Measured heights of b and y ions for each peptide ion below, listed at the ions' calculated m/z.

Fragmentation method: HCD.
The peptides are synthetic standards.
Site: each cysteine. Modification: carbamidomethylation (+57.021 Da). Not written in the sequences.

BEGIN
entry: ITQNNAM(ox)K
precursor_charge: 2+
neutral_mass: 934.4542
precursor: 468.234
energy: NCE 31
                No.                 m/z  Relative intensity                 ion
-------------------------------------------------------------------------------
                  1             147.113                  21                  y1
                  2             215.139                  62                  b2
                  3             294.148                  23                  y2
                  4             297.139                   1                y5²⁺
                  5             343.198                   1                  b3
                  6             361.169                  13                y6²⁺
                  7             365.185                  17                  y3
                  8             411.692                  36                y7²⁺
                  9             457.241                   1                  b4
                 10             479.228                  16                  y4
                 11             571.283                   1                  b5
                 12             593.271                  68                  y5
                 13             642.321                   2                  b6
                 14             721.330                  70                  y6
                 15             822.377                 100                  y7
END

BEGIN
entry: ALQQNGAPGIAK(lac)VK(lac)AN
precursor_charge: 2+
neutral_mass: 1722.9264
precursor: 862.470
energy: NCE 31
                No.                 m/z  Relative intensity                 ion
-------------------------------------------------------------------------------
                  1             133.061                  31                  y1
                  2             185.128                  26                  b2
                  3             204.098                  60                  y2
                  4             313.187                  32                  b3
                  5             404.214                 100                  y3
                  6             441.246                  13                  b4
                  7             503.282                  22                  y4
                  8             521.301                   2                y9²⁺
                  9             555.289                  26                  b5
                 10             612.310                  15                  b6
                 11             683.347                  62                  b7
                 12             703.398                   5                  y5
                 13             774.436                  13                  y6
                 14             837.421                   8                  b9
                 15             950.505                  26                 b10
                 16            1021.543                  36                 b11
                 17            1041.594                  64                  y9
                 18            1112.631                   1                 y10
                 19            1169.652                   3                 y11
                 20            1221.659                  13                 b12
                 21            1320.727                   7                 b13
                 22            1411.754                   2                 y13
                 23            1539.812                   3                 y14
END

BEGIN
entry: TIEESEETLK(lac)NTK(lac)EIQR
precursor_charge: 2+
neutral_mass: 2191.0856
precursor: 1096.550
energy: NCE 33
                No.                 m/z  Relative intensity                 ion
-------------------------------------------------------------------------------
                  1             175.119                  21                  y1
                  2             215.139                  41                  b2
                  3             303.178                  25                  y2
                  4             344.182                  15                  b3
                  5             416.262                  20                  y3
                  6             545.304                  30                  y4
                  7             560.256                  10                  b5
                  8             689.299                  10                  b6
                  9             745.420                  21                  y5
                 10             846.468                  35                  y6
                 11             919.389                  10                  b8
                 12             960.511                  91                  y7
                 13            1160.627                 100                  y8
                 14            1273.711                  42                  y9
                 15            1374.759                  50                 y10
                 16            1503.801                  26                 y11
                 17            1632.844                  17                 y12
                 18            1719.876                  22                 y13
END

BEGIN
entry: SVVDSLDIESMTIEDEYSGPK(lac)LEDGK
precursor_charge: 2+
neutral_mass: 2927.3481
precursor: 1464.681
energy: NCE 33
                No.                 m/z  Relative intensity                 ion
-------------------------------------------------------------------------------
                  1             187.108                  51                  b2
                  2             204.134                  55                  y2
                  3             286.176                  21                  b3
                  4             319.161                  40                  y3
                  5             448.204                  39                  y4
                  6             488.235                  29                  b5
                  7             561.288                  49                  y5
                  8             716.346                  28                  b7
                  9             858.457                  65                  y7
                 10             915.478                 100                  y8
                 11            1002.510                  79                  y9
                 12            1165.573                  35                 y10
END

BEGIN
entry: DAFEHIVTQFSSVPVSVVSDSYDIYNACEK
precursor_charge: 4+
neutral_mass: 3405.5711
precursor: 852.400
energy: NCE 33
                No.                 m/z  Relative intensity                 ion
-------------------------------------------------------------------------------
                  1             147.113                  34                  y1
                  2             187.071                  16                  b2
                  3             276.155                  12                  y2
                  4             436.186                  45                  y3
                  5             507.223                  50                  y4
                  6             594.788                  14               b10²⁺
                  7             600.241                  34                  b5
                  8             621.266                  59                  y5
                  9             713.325                  69                  b6
                 10             784.329                 100                  y6
                 11             812.394                  85                  b7
                 12             829.415                  13               b15²⁺
                 13             897.413                  46                  y7
                 14             913.441                  24                  b8
                 15            1012.440                  49                  y8
                 16            1041.500                  59                  b9
                 17            1175.504                  15                  y9
                 18            1188.568                  22                 b10
                 19            1464.595                  36                 y12
                 20            1563.663                  31                 y13
END

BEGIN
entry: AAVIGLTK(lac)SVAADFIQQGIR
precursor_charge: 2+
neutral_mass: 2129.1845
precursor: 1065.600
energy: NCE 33
                No.                 m/z  Relative intensity                 ion
-------------------------------------------------------------------------------
                  1             143.081                   8                  b2
                  2             175.119                  28                  y1
                  3             242.150                  57                  b3
                  4             288.203                   3                  y2
                  5             345.224                  16                  y3
                  6             355.234                  10                  b4
                  7             412.255                  28                  b5
                  8             473.283                  14                  y4
                  9             525.340                  10                  b6
                 10             601.342                  22                  y5
                 11             626.387                   5                  b7
                 12             714.426                  14                  y6
                 13             826.503                   4                  b8
                 14             861.494                  39                  y7
                 15             913.535                   4                  b9
                 16             976.521                  39                  y8
                 17            1047.558                  51                  y9
                 18            1118.595                 100                 y10
                 19            1217.664                  45                 y11
                 20            1304.696                  95                 y12
                 21            1504.812                  38                 y13
                 22            1605.859                  50                 y14
                 23            1718.944                   8                 y15
                 24            1775.965                  29                 y16
END

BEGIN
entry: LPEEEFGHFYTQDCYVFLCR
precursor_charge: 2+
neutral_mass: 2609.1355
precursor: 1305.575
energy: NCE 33
                No.                 m/z  Relative intensity                 ion
-------------------------------------------------------------------------------
                  1             175.119                 100                  y1
                  2             211.144                  20                  b2
                  3             340.187                  23                  b3
                  4             595.302                  53                  y4
                  5             939.421                  24                  b8
                  6            1017.464                  26                  y7
                  7            1086.489                  31                  b9
                  8            1361.598                  26                 y10
END

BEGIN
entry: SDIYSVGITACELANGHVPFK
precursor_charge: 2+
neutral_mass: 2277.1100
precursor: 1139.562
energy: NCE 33
                No.                 m/z  Relative intensity                 ion
-------------------------------------------------------------------------------
                  1             147.113                  22                  y1
                  2             294.181                  14                  y2
                  3             316.150                  54                  b3
                  4             391.234                  60                  y3
                  5             479.214                  12                  b4
                  6             490.302                  13                  y4
                  7             556.298                 100               y10²⁺
                  8             684.383                  18                  y6
                  9             722.336                  12                  b7
                 10             722.356                  12               y13²⁺
                 11             798.426                  16                  y7
                 12             835.420                  11                  b8
                 13             869.463                  26                  y8
                 14             900.459                  10               y17²⁺
                 15            1271.620                  14                 y11
                 16            1342.657                  22                 y12
                 17            1443.705                  42                 y13
                 18            1480.699                  21                 b14
                 19            1613.810                  21                 y15
                 20            1712.879                  19                 y16
END

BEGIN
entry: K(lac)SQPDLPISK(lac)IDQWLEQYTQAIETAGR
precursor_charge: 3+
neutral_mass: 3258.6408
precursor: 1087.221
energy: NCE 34
                No.                 m/z  Relative intensity                 ion
-------------------------------------------------------------------------------
                  1             175.119                  31                  y1
                  2             232.140                  30                  y2
                  3             288.155                  41                  b2
                  4             303.178                  28                  y3
                  5             371.193                   7                b6²⁺
                  6             404.225                  59                  y4
                  7             416.214                  60                  b3
                  8             419.719                   5                b7²⁺
                  9             423.227                   6                y8²⁺
                 10             513.267                   3                  b4
                 11             533.268                  83                  y5
                 12             628.294                  14                  b5
                 13             646.352                  49                  y6
                 14             717.389                  68                  y7
                 15             741.378                  62                  b6
                 16             838.430                   6                  b7
                 17             845.448                  40                  y8
                 18             946.495                 100                  y9
                 19             947.501                  43               b15²⁺
                 20             951.515                  20                  b8
                 21            1038.547                  10                  b9
                 22            1109.559                  81                 y10
                 23            1111.558                  13               y18²⁺
                 24            1237.617                  64                 y11
                 25            1366.660                  89                 y12
                 26            1466.774                   3                 b12
                 27            1479.744                  52                 y13
                 28            1594.832                   5                 b13
                 29            1665.823                  17                 y14
                 30            1780.912                   3                 b14
                 31            1908.909                   8                 y16
END